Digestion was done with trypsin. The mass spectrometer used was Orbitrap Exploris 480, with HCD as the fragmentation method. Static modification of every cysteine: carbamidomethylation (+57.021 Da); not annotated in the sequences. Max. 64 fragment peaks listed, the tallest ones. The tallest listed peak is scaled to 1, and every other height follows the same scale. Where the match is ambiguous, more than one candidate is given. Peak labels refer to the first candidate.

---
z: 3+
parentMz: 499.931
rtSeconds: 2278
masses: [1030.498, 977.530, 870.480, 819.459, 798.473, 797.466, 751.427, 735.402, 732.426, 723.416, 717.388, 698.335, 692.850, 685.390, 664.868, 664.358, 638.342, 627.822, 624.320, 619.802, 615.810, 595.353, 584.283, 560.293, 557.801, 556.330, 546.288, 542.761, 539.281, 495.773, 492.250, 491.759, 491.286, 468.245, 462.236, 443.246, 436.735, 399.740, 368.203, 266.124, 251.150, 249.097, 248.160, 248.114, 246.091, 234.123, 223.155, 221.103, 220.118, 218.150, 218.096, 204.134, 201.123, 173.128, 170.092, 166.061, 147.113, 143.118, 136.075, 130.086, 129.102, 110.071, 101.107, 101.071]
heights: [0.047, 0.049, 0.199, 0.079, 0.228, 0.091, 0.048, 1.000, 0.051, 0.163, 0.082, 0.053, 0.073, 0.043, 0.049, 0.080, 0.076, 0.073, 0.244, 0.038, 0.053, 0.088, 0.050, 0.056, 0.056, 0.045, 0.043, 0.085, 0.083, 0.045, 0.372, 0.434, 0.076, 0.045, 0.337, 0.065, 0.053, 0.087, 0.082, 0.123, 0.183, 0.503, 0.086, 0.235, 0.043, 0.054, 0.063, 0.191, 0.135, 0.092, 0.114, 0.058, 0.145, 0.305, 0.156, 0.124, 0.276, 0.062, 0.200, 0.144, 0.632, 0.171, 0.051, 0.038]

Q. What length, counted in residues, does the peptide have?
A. The peptide has 13 residues.

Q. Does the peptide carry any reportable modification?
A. No modifications to list.

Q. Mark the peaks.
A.
y1-H2O 129.102
y12+++ 462.236
y1 147.113
y11++ 624.320
b2 251.150
H immonium 110.071
y2-NH3 201.123
y1-NH3 130.086
y2 218.150
b9++ 542.761
y12++ 692.850
a2 223.155
y10++ 560.293
y11-NH3++ 615.810
K immonium 101.107
y9++ 495.773
Q immonium 101.071

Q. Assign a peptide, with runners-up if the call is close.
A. LHQEFRDTGPVAK [99%]
Apparently also in the isolation window: KFGAPHITK (2+, m/z 499.79): y2 248.160, y5 595.353, b6 638.342, y7 723.416, b7 751.427, y8 870.480